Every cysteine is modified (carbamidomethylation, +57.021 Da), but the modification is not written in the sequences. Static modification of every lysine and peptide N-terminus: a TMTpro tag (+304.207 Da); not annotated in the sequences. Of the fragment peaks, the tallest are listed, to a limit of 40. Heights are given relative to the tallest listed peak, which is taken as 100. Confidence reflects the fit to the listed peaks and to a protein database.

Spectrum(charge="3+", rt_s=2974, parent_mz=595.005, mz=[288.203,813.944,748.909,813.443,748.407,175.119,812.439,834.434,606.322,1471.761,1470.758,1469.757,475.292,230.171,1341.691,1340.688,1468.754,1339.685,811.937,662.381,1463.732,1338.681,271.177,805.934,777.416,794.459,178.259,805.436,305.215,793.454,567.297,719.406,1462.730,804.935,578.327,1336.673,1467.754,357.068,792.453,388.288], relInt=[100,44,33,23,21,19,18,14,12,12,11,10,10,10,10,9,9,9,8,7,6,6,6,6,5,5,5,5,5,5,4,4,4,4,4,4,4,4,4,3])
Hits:
  D(-18.01)GFIDKNDLR	strong, 85%
Modifications: dehydration on D1 | Calculated monoisotopic mass: 1781.9921 Da | Matched intensity: 49% | Bond coverage: 5 of 9 | Protein: Myosin regulatory light chain 2, ventricular/cardiac muscle isoform (Myl2, P51667) | Protein positions: 41-50 | Taxon: Mus musculus | Precursor neutral mass: 1781.993 Da | Residues the ladder does not order: D1-F3, K6-D8
Marked peaks:
* 175.119 = y1 +R
* 288.203 = y2 +L
* 475.292 = y5++ +KND
* 606.322 = b3 +D(-18.01)GF
* 719.406 = b4 +I
* 834.434 = b5 +D
* 748.407 = b8++ +KND
* 271.177 = y2-NH3
* 578.327 = a3
* 662.381 = internal DKN
* 305.215 = intact tag
* 748.909 = b8++ isotope

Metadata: Species: Mus musculus. Sample details: material: heart. Cleavage enzyme: trypsin. The peptide ions were fragmented by HCD; the mass spectrometer was Orbitrap Fusion Lumos.